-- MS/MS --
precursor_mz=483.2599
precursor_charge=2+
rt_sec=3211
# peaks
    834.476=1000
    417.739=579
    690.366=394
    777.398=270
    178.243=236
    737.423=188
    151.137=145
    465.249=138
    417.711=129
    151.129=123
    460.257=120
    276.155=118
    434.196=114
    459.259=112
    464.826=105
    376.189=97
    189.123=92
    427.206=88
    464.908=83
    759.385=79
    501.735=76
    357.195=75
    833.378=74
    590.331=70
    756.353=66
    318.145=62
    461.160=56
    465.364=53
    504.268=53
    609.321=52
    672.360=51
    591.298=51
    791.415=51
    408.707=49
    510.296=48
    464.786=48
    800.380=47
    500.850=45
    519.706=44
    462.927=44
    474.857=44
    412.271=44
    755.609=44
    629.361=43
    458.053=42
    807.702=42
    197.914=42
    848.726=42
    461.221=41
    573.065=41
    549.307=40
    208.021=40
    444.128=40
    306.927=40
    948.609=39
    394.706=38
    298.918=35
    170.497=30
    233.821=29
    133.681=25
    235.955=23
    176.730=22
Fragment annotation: 189.12 is y2 | 276.16 is y3 | 609.32 is y6 | 737.42 is y7 | 834.48 is y8 | 417.74 is y8^2+ | 357.20 is b3 | 504.27 is b4 | 591.30 is b5 | 690.37 is b6 | 777.40 is b7 | 417.71 is b8^2+ | 672.36 is b6-H2O | 759.39 is b7-H2O | 408.71 is b8-H2O^2+ | 460.26 is int. PKFS
Rank 1: MPKFSVSGL
Assignment confidence: confident, 99%
Mods: none
Precursor mass error: +0.1 ppm
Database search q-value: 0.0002
Protein: Neuroblast differentiation-associated protein AHNAK (AHNAK, Q09666)
Position in protein: 3479-3487
Protein's organism: Homo sapiens
Order not shown by the fragments: none

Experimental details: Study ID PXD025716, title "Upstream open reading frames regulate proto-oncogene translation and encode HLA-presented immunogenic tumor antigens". The sample under study is from Homo sapiens. Sample details: material: CD34-enriched hematopoietic progenitor cells from mobilized blood; clinical group: benign (no hematological malignancy); extract: HLA class I peptides (W6/32 immunoaffinity); method: nano-LC-MS/MS, Orbitrap Fusion Lumos, CID, positive. Protease treatment was omitted before the peptides were measured. MS2 fragmentation method: CID.